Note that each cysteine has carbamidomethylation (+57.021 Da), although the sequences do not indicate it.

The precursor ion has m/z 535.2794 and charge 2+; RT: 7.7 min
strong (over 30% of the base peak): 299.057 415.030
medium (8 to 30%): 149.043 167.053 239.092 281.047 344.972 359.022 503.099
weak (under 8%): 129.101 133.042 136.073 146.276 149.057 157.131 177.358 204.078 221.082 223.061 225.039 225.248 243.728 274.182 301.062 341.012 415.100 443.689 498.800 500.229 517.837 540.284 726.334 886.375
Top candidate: KEMYFPVR [tentative]
Peak labels:
m/z 274.18: y2+
m/z 136.07: Y immonium

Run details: Sample from Arabidopsis thaliana. The study asks how the Arabidopsis circadian clock keeps a period near 24 h across ambient temperatures, focusing on the clock proteins TOC1 and PRR5 and their temperature-dependent degradation by the E3 ligase LKP2. These proteomics runs compare plants at 12 °C and 28 °C. Digestion: trypsin. Setup: Orbitrap Exploris 480, HCD.